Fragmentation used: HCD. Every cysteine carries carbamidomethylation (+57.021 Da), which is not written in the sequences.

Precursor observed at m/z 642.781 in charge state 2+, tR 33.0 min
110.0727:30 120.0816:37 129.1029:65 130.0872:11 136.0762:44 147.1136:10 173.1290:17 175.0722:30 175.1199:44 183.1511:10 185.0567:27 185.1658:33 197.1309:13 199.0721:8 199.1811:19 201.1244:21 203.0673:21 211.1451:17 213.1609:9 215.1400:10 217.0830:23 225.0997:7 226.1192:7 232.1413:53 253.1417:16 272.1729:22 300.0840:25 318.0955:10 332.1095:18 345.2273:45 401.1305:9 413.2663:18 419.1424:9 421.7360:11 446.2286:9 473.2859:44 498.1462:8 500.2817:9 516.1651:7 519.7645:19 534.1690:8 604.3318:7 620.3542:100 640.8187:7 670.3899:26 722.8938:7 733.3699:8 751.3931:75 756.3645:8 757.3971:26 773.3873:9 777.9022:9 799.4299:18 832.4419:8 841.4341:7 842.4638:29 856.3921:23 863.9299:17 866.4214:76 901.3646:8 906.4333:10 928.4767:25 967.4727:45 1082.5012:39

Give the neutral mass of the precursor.
The neutral mass is 1283.547 Da, from (m/z − 1.00728) × 2.

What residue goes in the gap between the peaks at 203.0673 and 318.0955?
Gap 115.0282: asparagine (N) with deamidation, residue mass 115.0269.

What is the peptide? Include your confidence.
DSN[Deamidated]TDMFQIGR - near certain

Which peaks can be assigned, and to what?
120.0816  imm(F)
175.0722  a2
175.1199  y1
185.0567  b2-18
199.0721  int. N[Deamidated]T-18
203.0673  b2
217.0830  int. N[Deamidated]T
232.1413  y2
300.0840  b3-18
318.0955  b3
332.1095  int. N[Deamidated]TD
345.2273  y3
401.1305  b4-18
419.1424  b4
473.2859  y4
516.1651  b5-18
534.1690  b5
620.3542  y5
751.3931  y6
866.4214  y7
967.4727  y8
1082.5012  y9